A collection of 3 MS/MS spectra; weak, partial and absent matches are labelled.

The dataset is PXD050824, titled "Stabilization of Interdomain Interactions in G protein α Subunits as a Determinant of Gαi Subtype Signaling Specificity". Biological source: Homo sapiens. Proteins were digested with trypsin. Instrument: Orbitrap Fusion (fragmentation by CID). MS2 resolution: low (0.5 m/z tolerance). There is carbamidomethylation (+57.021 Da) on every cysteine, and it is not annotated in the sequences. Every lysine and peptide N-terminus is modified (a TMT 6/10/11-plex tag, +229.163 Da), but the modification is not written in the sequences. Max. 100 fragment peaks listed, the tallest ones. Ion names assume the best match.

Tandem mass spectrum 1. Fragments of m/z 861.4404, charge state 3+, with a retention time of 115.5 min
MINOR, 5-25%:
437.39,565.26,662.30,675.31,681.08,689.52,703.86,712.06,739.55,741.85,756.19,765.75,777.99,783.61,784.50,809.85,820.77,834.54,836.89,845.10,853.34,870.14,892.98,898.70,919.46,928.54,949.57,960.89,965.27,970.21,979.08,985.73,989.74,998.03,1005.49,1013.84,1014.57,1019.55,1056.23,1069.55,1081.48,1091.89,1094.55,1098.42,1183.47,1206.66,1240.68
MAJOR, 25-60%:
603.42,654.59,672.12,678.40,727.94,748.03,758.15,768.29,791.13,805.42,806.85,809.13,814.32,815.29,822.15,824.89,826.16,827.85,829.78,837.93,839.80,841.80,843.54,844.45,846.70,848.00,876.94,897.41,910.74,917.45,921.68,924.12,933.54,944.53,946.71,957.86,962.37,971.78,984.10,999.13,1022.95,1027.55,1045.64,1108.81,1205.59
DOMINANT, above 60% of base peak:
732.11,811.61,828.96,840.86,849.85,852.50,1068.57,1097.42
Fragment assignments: y7 at 897.41; y10 +HGN at 1205.59; y10++ at 603.42; y11++ +H at 672.12; y19++ at 1108.81; b6 at 921.68; b9 +FGD at 1240.68; b10++ +H at 689.52; b13++ +HGN at 843.54; b15++ +AV at 928.54; b5-NH3 at 805.42; b11++ or y13++ at 758.15; y9 or b7 at 1068.57; y10 isotope at 1206.66
Leading candidate: HVEVQVFGDHHGNAVYLFER 0.90
Error: -1.4 ppm

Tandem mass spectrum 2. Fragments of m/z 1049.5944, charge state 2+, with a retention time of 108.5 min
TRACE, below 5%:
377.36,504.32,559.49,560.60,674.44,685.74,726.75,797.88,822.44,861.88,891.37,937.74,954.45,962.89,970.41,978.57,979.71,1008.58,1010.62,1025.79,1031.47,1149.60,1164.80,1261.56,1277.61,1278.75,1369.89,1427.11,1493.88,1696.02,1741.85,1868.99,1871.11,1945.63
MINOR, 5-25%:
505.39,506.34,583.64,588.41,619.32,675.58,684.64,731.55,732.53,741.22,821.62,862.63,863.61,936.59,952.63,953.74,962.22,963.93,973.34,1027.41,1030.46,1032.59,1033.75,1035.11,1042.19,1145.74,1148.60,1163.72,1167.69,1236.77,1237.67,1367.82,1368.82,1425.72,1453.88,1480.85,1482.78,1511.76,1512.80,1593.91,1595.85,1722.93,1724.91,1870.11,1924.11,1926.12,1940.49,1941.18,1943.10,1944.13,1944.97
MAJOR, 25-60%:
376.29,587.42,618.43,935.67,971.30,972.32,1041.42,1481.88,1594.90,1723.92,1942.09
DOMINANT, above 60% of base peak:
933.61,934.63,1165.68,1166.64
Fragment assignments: y1 +K at 376.29; y2 +E at 505.39; y3 +I at 618.43; y4 +L at 731.55; y5 +M at 862.63; y6 +A at 933.61; y8 +DD at 1163.72; y11 +SFN at 1511.76; b1 +K at 587.42; b2 +S at 674.44; b3 +F at 821.62; b6 +NDD at 1165.68; b6++ at 583.64; b7 +A at 1236.77; b8 +M at 1367.82; b8++ at 684.64; b9 +L at 1480.85; b9++ at 741.22; b10 +I at 1593.91; b11 +E at 1722.93; y8-H2O at 1145.74; y11-H2O at 1493.88; b5-H2O at 1032.59; b6-NH3 at 1148.60; a1 at 559.49; y1 isotope at 377.36; y2 isotope at 506.34; b1 isotope at 588.41; y4 isotope at 732.53; b3 isotope at 822.44; y5 isotope at 863.61; y6 isotope at 934.63; b5-H2O isotope at 1033.75; b6-NH3 isotope at 1149.60; y8 isotope at 1164.80; b6 isotope at 1166.64
Leading candidate: KSFNDDAMLIEK 0.99
Error: -0.3 ppm

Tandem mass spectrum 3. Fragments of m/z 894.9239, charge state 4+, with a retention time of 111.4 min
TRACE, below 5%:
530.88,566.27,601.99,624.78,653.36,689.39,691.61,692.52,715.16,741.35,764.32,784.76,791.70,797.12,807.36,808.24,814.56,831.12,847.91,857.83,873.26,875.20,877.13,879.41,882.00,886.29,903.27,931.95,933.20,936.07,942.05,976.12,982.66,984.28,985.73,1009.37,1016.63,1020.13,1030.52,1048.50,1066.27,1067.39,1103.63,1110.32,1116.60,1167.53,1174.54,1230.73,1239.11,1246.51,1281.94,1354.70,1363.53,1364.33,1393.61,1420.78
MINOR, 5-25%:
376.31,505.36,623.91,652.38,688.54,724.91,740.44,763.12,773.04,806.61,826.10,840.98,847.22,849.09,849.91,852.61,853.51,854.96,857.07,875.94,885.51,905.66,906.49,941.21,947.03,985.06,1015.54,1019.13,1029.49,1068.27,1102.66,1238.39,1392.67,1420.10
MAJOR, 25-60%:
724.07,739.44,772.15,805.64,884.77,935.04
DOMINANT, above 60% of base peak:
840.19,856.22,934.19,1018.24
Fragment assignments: y1 +K at 376.31; y2 +E at 505.36; y3 +M[+15.9949] at 652.38; y4 +S at 739.44; y5 +L at 852.61; y6 +Y at 1015.54; y7 +S at 1102.66; y8 +Q at 1230.73; y11++ +PSQ at 772.15; y13++ +PA at 856.22; y14++ +G at 884.77; y15++ +I at 941.21; b5 at 814.56; b9 at 1246.51; b9++ at 623.91; b10++ +E at 688.54; b11++ +A at 724.07; b12++ +Y at 805.64; b13++ +S at 849.09; b14++ +I at 905.66; b15++ +G at 934.19; b16++ +P at 982.66; b17++ +A at 1018.24; b21++ at 1238.39; b24++ +SYL at 1420.10; y3 isotope at 653.36; y4 isotope at 740.44; y5 isotope at 853.51; y6 isotope at 1016.63; y7 isotope at 1103.63
Leading candidate: NSM[+15.9949]HVDMADEAYSIGPAPSQQSYLSM[+15.9949]EK 0.75; or NSMHVDM[+15.9949]ADEAYSIGPAPSQQSYLSM[+15.9949]EK 0.25